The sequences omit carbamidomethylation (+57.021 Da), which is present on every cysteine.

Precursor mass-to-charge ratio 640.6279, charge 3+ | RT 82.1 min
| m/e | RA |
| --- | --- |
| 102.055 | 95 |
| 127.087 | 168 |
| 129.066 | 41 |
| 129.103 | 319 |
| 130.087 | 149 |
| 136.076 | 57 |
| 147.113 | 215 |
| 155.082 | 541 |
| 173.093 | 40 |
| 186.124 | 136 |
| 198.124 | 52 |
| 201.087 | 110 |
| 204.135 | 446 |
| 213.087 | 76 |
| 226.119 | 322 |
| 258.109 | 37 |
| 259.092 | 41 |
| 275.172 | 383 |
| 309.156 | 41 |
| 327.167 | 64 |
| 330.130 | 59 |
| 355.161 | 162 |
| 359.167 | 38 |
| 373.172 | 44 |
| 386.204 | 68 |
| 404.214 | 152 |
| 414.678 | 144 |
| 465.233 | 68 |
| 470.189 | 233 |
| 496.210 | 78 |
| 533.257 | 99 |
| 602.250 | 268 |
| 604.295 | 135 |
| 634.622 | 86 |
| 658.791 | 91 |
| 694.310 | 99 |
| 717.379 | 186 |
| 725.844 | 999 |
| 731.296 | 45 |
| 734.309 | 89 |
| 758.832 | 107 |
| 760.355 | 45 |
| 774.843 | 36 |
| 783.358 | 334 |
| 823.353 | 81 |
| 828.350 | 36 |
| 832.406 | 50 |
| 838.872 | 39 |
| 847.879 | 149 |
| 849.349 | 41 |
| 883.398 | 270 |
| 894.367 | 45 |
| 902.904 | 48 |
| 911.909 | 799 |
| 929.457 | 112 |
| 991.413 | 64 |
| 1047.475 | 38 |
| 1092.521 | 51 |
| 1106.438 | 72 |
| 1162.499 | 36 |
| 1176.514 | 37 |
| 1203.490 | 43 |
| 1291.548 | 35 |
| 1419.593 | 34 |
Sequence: PGAEN[Deamidated]SRDYPDLAEEAGK
How sure: confident, 99%
Mass error: +3.9 ppm | Explained intensity: 93% | Backbone bonds with an ion: 15 of 17 | Organism: Homo sapiens
Assignments: 102.055 = immonium E, 127.087 = a2, 129.066 = GA internal, 129.103 = y1-H2O, 130.087 = y1-NH3, 136.076 = immonium Y, 147.113 = y1, 155.082 = b2, 173.093 = AE-CO internal, 186.124 = y2-H2O, 198.124 = a3, 201.087 = AE internal, 204.135 = y2, 213.087 = PD internal, 226.119 = b3, 258.109 = GAE internal, 259.092 = EE internal, 275.172 = y3, 327.167 = a4, 330.130 = AEE internal, 355.161 = b4, 359.167 = N[Deamidated]SR internal, 386.204 = y4-H2O, 404.214 = y4, 414.678 = b8(2+), 465.233 = y9(2+), 470.189 = b5, 496.210 = b9(2+), 533.257 = y5, 602.250 = b11(2+), 604.295 = y6, 634.622 = parent-H2O(3+), 658.791 = b12(2+), 694.310 = b13(2+), 717.379 = y7, 725.844 = y13(2+), 758.832 = b14(2+), 774.843 = y14-NH3(2+), 783.358 = y14(2+), 823.353 = b15(2+), 828.350 = b8, 832.406 = y8, 838.872 = y15-H2O(2+), 847.879 = y15(2+), 883.398 = y16(2+), 902.904 = y17-H2O(2+), 911.909 = y17(2+), 929.457 = y9, 991.413 = b9, 1092.521 = y10, 1203.490 = b11

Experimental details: Organism(s): Homo sapiens. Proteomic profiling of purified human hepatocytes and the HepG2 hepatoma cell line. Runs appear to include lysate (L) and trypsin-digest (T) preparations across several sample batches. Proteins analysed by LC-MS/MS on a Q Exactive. Experimental condition: method: Q Exactive, LC-MS/MS. Digestion of the proteins employed trypsin. Acquired with HCD fragmentation.